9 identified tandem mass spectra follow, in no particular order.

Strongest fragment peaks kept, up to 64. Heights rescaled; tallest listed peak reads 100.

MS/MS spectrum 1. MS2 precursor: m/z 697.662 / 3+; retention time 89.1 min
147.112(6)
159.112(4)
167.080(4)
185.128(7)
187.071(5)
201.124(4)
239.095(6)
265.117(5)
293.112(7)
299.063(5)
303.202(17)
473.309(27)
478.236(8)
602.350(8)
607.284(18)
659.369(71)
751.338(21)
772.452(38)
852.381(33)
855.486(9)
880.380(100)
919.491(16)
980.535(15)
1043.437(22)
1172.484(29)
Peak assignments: y_1+ = 147.11, int. GE = 187.07, int. YE-CO = 265.12, int. YE = 293.11, y_3+ = 303.20, y_5+ = 473.31, b_4+ = 478.24, y_6+ = 602.35, b_5+ = 607.28, y_7+ = 659.37, b_7+ = 751.34, y_8+ = 772.45, a_8+ = 852.38, b_8+ = 880.38, y_9+ = 919.49, b_9+ = 1043.44, b_10+ = 1172.48
First choice: RTGYESGEYEM[Oxidation]LGEGLGVK (very strong)
Elemental formula: C89H139N23O33S | Explained intensity: 89% | Backbone bonds with an ion: 12 of 18 | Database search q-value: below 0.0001 | Precursor neutral mass: 2089.964 Da | Order not shown by the fragments: R1-Y4, S6-G7, G15-L16, G17-V18

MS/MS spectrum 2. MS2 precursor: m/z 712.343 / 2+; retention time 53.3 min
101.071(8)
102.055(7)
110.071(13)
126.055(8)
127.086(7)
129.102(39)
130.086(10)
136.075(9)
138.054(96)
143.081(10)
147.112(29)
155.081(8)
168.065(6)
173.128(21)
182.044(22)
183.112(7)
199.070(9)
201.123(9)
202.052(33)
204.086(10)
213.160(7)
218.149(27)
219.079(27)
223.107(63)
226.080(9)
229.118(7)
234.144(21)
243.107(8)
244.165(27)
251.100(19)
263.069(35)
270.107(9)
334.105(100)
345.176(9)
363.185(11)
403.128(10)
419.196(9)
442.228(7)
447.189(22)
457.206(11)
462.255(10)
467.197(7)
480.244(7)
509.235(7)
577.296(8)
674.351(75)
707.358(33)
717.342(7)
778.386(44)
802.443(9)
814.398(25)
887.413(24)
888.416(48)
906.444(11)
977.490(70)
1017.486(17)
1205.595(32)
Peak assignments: imm(Q) = 101.07, imm(E) = 102.06, y_1-H2O+ = 129.10, y_1-NH3+ = 130.09, y_1+ = 147.11, b_2-CH4SO+ = 155.08, b_2+ = 219.08, y_2+ = 234.14, b_3-CH4SO+ = 270.11, b_3+ = 334.11, y_3-H2O+ = 345.18, y_3+ = 363.19, a_4+ = 419.20, b_4+ = 447.19, y_4+ = 462.26, y_10-H2O++ = 480.24, y_7+ = 707.36, y_8+ = 778.39, y_9+ = 906.44, y_10+ = 977.49, y_12+ = 1205.60
First choice: AM[Oxidation]DLAQAGSTVESK (very strong)
Elemental formula: C57H98N16O24S | Explained intensity: 42% | Backbone bonds with an ion: 10 of 13 | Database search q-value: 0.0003 | Precursor neutral mass: 1422.671 Da | Order not shown by the fragments: A1-M2, G8-T10

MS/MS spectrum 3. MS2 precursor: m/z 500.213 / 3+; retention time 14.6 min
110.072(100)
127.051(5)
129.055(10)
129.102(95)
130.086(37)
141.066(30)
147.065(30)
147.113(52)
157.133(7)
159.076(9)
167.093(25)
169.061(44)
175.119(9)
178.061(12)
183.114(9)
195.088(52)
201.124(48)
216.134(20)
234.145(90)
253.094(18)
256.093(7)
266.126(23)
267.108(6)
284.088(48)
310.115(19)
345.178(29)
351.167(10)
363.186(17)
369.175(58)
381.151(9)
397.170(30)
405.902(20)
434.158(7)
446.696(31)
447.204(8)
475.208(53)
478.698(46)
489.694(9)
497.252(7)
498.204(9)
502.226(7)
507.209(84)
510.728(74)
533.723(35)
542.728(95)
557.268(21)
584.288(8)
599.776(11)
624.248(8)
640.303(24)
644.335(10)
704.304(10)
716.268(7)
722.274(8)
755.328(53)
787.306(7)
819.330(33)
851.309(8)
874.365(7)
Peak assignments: imm(H) = 110.07, y_1-H2O+ = 129.10, y_1-NH3+ = 130.09, y_1+ = 147.11, a_2+ = 159.08, int. GH-CO = 167.09, b_2-H2O+ = 169.06, int. GH = 195.09, y_2-H2O+ = 216.13, y_2+ = 234.15, int. HD = 253.09, int. AGH = 266.13, int. HE = 267.11, b_3-H2O+ = 284.09, int. GHD = 310.12, y_3-H2O+ = 345.18, y_3+ = 363.19, int. AGHD = 381.15, b_4-H2O+ = 397.17, y_8-CH4SO++ = 446.70, y_9-CH4SO++ = 475.21, y_8++ = 478.70, y_9-H2O++ = 498.20, y_9++ = 507.21, y_10-CH4SO++ = 510.73, y_10-H2O++ = 533.72, y_10++ = 542.73, y_5+ = 557.27, y_6-CH4SO+ = 640.30, y_6+ = 704.30, y_7-CH4SO+ = 755.33, y_7+ = 819.33
First choice: EGDLAGHDM[Oxidation]GHESK (very strong)
Elemental formula: C59H91N19O25S | Explained intensity: 78% | Backbone bonds with an ion: 9 of 13 | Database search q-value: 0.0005 | Precursor neutral mass: 1497.617 Da | Order not shown by the fragments: E1-L4, G10-H11

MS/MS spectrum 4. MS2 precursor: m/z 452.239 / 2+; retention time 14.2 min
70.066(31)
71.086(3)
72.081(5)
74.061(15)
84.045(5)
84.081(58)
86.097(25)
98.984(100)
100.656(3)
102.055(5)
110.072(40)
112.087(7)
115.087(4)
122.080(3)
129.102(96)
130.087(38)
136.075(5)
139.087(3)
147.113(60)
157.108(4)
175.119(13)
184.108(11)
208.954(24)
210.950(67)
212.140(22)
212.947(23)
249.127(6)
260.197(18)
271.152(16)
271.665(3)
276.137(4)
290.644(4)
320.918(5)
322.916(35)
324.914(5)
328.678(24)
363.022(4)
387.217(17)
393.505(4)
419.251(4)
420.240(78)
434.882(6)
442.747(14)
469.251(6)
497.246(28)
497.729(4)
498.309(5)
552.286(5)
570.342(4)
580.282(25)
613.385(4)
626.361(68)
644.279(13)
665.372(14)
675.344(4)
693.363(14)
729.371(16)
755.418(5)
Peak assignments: imm(P) = 70.07, imm(E-H2O) = 84.05, imm(K-NH3) = 84.08, imm(L/I) = 86.10, imm(E) = 102.06, imm(R-NH3) = 112.09, y_1-H2O+ = 129.10, y_1-NH3+ = 130.09, y_1+ = 147.11, b_4++ = 249.13, y_2+ = 260.20, b_2+ = 271.15, prec-CH4SO++ = 420.24, a_4+ = 469.25, b_4+ = 497.25, b_5-CH4SO+ = 580.28, b_5+ = 644.28, b_6-CH4SO+ = 693.36
First choice: RNPEM[Oxidation]LK (very strong)
Elemental formula: C37H66N12O12S | Explained intensity: 47% | Backbone bonds with an ion: 4 of 6 | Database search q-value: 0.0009 | Precursor neutral mass: 902.463 Da | Order not shown by the fragments: R1-N2, P3-E4

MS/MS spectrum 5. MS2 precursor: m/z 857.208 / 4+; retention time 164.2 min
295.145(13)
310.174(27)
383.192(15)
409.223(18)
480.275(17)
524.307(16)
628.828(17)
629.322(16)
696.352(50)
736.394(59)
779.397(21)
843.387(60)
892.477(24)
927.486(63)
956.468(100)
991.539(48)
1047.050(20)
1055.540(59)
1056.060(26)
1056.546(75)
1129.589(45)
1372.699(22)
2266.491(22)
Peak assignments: y_2+ = 310.17, int. PLDG = 383.19, y_4+ = 480.28, int. PIIAE = 524.31, y_6+ = 696.35, b_14++ = 736.39, y_7+ = 843.39, y_8-CH4SO+ = 892.48, b_18++ = 927.49, y_8+ = 956.47, y_9-CH4SO+ = 991.54, b_21-H2O++ = 1047.05, y_9+ = 1055.54, b_21++ = 1056.06, y_9+ 13C = 1056.55, b_22++ = 1129.59, y_12+ = 1372.70
First choice: SKPIIAEPEIHGAQPLDGVTGFLVLM[Oxidation]SEGLYK (strong)
Elemental formula: C156H249N37O47S | Explained intensity: 87% | Backbone bonds with an ion: 11 of 31 | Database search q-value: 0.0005 | Precursor neutral mass: 3424.803 Da | Order not shown by the fragments: S1-Q14, P15-G18, V19-T20, S27-E28, G29-L30, Y31-K32

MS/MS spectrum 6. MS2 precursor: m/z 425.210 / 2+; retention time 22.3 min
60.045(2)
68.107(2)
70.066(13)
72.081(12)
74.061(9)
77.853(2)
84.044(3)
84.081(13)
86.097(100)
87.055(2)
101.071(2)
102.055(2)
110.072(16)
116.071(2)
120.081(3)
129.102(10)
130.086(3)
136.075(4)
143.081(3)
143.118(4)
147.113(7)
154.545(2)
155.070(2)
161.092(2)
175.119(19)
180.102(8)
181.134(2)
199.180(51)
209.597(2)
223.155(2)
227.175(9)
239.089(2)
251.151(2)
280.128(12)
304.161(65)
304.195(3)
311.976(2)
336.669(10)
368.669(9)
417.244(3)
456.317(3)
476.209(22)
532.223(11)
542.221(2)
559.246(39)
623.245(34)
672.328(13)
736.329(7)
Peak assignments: imm(E-H2O) = 84.04, imm(L/I) = 86.10, imm(E) = 102.06, y_1+ = 175.12, a_2+ = 199.18, b_2+ = 227.18, y_2+ = 304.16, y_6-CH4SO++ = 336.67, y_6++ = 368.67, y_4+ = 476.21, y_5-CH4SO+ = 559.25, y_5+ = 623.25, y_6-CH4SO+ = 672.33, y_6+ = 736.33
First choice: LLM[Oxidation]GDER (very strong)
Elemental formula: C34H60N10O13S | Explained intensity: 69% | Backbone bonds with an ion: 5 of 6 | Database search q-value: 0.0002 | Precursor neutral mass: 848.405 Da | Order not shown by the fragments: G4-D5

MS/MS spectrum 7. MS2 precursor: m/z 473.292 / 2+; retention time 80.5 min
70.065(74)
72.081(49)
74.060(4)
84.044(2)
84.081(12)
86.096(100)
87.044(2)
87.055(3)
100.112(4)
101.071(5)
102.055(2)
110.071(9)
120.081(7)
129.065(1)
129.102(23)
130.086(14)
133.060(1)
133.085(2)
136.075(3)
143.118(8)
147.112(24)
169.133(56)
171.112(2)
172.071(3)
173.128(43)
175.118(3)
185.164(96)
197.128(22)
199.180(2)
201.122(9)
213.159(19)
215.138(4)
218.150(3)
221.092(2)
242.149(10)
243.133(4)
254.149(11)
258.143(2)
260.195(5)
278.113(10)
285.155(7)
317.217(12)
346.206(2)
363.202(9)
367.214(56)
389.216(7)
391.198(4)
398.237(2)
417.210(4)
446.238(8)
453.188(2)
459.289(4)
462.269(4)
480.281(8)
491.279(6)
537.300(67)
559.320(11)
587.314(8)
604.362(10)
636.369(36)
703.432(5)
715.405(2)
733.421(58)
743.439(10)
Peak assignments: imm(P) = 70.07, imm(V) = 72.08, imm(K-NH3) = 84.08, imm(L/I) = 86.10, y_1-H2O+ = 129.10, y_1-NH3+ = 130.09, imm(Y) = 136.08, int. GI-CO = 143.12, y_1+ = 147.11, int. VP-CO = 169.13, int. GI = 171.11, a_2+ = 185.16, int. VP = 197.13, b_2+ = 213.16, int. GY = 221.09, int. PVG = 254.15, y_2+ = 260.20, int. GYG = 278.11, y_3+ = 317.22, y_7++ = 367.21, int. GYGI = 391.20, int. PVGY = 417.21, y_4-H2O+ = 462.27, y_4+ = 480.28, y_5+ = 537.30, int. PVGYGI = 587.31, y_6+ = 636.37, y_7+ = 733.42
First choice: LVPVGYGIK (very strong)
Elemental formula: C46H76N10O11 | Explained intensity: 79% | Backbone bonds with an ion: 7 of 8 | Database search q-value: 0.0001 | Precursor neutral mass: 944.569 Da | Order not shown by the fragments: L1-V2

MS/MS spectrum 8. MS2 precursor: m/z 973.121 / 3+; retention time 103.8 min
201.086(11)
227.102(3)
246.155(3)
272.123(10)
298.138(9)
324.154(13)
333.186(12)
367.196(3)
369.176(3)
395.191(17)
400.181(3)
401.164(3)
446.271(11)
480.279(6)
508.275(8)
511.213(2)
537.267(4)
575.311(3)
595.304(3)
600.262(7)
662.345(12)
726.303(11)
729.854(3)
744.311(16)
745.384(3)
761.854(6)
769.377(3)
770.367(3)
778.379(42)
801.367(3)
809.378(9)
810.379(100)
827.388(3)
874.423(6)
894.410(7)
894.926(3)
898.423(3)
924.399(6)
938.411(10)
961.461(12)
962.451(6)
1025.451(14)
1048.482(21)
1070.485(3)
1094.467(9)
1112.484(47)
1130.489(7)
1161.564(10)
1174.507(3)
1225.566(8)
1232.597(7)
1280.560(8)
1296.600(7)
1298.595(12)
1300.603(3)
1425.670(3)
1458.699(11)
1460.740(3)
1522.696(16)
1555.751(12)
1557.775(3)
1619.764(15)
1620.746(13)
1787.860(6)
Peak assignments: b_2+ = 201.09, int. PE = 227.10, y_2+ = 246.16, b_3+ = 272.12, int. PEA = 298.14, int. PPE = 324.15, y_3+ = 333.19, int. TPAP = 367.20, int. APPE = 395.19, b_4+ = 401.16, y_4+ = 446.27, int. PPEAL = 508.28, b_6-H2O+ = 511.21, y_5+ = 575.31, int. PPEALS = 595.30, b_7+ = 600.26, y_6+ = 662.35, b_9-H2O+ = 726.30, y_14-CH4SO++ = 729.85, b_9+ = 744.31, y_7-CH4SO+ = 745.38, y_14++ = 761.85, y_15-CH4SO++ = 778.38, y_15-H2O++ = 801.37, y_7+ = 809.38, y_15++ = 810.38, y_8-CH4SO+ = 874.42, b_11-H2O+ = 924.40, y_8+ = 938.41, y_9+ = 1025.45, y_10-CH4SO+ = 1048.48, y_10-H2O+ = 1094.47, y_10+ = 1112.48, b_13+ = 1130.49, y_11-CH4SO+ = 1161.56, y_11+ = 1225.57, b_15-H2O+ = 1280.56, y_12+ = 1296.60, y_14-CH4SO+ = 1458.70, y_14+ = 1522.70, y_15-CH4SO+ = 1555.75, y_15+ = 1619.76
First choice: AEAEAGAGSPTSTPAPPEALSSEM[Oxidation]SELSAR (very strong)
Elemental formula: C119H193N33O50S | Explained intensity: 83% | Backbone bonds with an ion: 19 of 29 | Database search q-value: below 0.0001 | Precursor neutral mass: 2916.341 Da | Order not shown by the fragments: A1-E2, A5-A7, G8-S9, P10-T13, P14-A15, P17-E18, A29-R30

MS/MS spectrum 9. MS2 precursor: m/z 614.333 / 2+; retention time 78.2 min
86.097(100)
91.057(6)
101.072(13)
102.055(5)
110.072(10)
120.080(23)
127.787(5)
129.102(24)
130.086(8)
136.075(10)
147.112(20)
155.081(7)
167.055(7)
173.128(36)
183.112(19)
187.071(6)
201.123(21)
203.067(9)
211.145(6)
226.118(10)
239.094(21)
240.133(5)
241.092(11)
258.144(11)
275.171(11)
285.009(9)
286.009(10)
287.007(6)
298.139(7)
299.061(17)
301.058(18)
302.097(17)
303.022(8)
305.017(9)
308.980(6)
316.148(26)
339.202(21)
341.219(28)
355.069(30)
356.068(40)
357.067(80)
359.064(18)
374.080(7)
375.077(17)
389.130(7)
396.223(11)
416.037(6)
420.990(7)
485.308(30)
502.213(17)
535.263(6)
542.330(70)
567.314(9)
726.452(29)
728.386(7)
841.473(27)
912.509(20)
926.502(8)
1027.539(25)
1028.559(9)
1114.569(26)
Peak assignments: imm(L/I) = 86.10, imm(Q) = 101.07, y_1-H2O+ = 129.10, y_1-NH3+ = 130.09, y_1+ = 147.11, int. GP = 155.08, a_2+ = 173.13, b_2-H2O+ = 183.11, int. DA = 187.07, b_2+ = 201.12, int. SD = 203.07, int. PL = 211.15, int. AGP = 226.12, y_2-NH3+ = 258.14, y_2+ = 275.17, b_3-H2O+ = 298.14, int. DAD = 302.10, b_3+ = 316.15, int. PLQ = 339.20, int. SDAD = 389.13, int. GPLQ = 396.22, y_4+ = 485.31, b_5+ = 502.21, y_5+ = 542.33, y_7+ = 726.45, y_8+ = 841.47, y_9+ = 912.51, y_10+ = 1027.54, y_11+ = 1114.57
First choice: LSDADLAGPLQK (very strong)
Elemental formula: C53H90N14O19 | Explained intensity: 58% | Backbone bonds with an ion: 9 of 11 | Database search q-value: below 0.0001 | Precursor neutral mass: 1226.651 Da | Order not shown by the fragments: L6-A7, P9-L10

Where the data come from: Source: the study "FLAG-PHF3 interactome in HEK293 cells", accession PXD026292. Source species: Homo sapiens. Conditions of this sample: strain: HEK293T; material: cells (anti-FLAG immunoprecipitate); treatment: empty vector control; time: 48 h after transfection; extract: glycine eluate, trypsin digest. Cleaved with trypsin. Mass spectrometer Q Exactive, fragmentation HCD.